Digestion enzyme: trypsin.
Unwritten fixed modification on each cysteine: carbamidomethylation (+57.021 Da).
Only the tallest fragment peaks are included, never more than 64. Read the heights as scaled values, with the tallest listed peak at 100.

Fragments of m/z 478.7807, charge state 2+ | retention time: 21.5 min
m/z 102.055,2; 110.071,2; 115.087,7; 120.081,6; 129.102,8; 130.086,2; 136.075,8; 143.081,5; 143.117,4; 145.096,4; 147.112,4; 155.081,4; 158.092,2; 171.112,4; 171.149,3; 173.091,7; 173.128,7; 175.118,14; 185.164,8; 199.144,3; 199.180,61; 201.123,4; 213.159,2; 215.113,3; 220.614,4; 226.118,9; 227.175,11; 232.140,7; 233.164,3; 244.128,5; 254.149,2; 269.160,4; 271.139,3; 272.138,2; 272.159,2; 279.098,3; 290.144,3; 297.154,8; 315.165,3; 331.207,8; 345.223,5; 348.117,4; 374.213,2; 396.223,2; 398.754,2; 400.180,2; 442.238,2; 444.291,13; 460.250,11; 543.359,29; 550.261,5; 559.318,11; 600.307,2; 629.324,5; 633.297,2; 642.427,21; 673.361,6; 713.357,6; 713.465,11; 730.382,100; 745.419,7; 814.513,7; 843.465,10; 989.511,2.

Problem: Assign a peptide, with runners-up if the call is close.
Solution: LIGNVEVGR (secure)

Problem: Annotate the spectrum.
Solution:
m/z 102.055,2 imm(E); 110.071,2 n/a; 115.087,7 n/a; 120.081,6 n/a; 129.102,8 n/a; 130.086,2 n/a; 136.075,8 n/a; 143.081,5 n/a; 143.117,4 internal IG-CO; 145.096,4 n/a; 147.112,4 n/a; 155.081,4 n/a; 158.092,2 y1-NH3; 171.112,4 internal IG; 171.149,3 n/a; 173.091,7 n/a; 173.128,7 n/a; 175.118,14 y1; 185.164,8 n/a; 199.144,3 n/a; 199.180,61 a2; 201.123,4 n/a; 213.159,2 n/a; 215.113,3 y2-NH3; 220.614,4 n/a; 226.118,9 n/a; 227.175,11 b2; 232.140,7 y2; 233.164,3 n/a; 244.128,5 n/a; 254.149,2 n/a; 269.160,4 n/a; 271.139,3 internal GNV; 272.138,2 n/a; 272.159,2 n/a; 279.098,3 n/a; 290.144,3 n/a; 297.154,8 n/a; 315.165,3 n/a; 331.207,8 y3; 345.223,5 n/a; 348.117,4 n/a; 374.213,2 n/a; 396.223,2 n/a; 398.754,2 n/a; 400.180,2 internal GNVE; 442.238,2 y4-H2O; 444.291,13 n/a; 460.250,11 y4; 543.359,29 n/a; 550.261,5 n/a; 559.318,11 y5; 600.307,2 n/a; 629.324,5 n/a; 633.297,2 n/a; 642.427,21 n/a; 673.361,6 y6; 713.357,6 y7-NH3; 713.465,11 n/a; 730.382,100 y7; 745.419,7 n/a; 814.513,7 n/a; 843.465,10 y8; 989.511,2 n/a.